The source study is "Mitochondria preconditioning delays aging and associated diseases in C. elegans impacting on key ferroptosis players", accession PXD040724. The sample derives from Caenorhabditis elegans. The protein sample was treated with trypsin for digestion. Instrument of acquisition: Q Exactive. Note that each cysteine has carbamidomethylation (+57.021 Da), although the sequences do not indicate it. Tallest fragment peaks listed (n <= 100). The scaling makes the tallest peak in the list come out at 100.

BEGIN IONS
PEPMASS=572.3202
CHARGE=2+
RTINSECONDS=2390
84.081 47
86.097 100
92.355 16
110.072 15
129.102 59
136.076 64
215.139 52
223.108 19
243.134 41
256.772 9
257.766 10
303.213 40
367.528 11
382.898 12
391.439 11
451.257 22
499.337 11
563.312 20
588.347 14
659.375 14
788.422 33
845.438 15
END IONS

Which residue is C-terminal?
Arginine (R).

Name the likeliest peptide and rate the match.
* EIIEAAVDKR (confidence 99%)

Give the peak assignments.
y2 = 303.213; y5 = 588.347; y6 = 659.375; y7 = 788.422; y8++ = 451.257; b2 = 243.134; a2 = 215.139; precursor-H2O++ = 563.312; immonium K-NH3 = 84.081; immonium L/I = 86.097

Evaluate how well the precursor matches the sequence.
Theoretical m/z 572.3220; mass error -3.2 ppm.

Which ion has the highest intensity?
m/z 86.097 is assigned as immonium L/I, that is, the immonium ion of leucine or isoleucine.

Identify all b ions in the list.
b2.

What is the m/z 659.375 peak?
The m/z 659.375 peak is y6, meaning the last 6 residues (AAVDKR), charge 1+.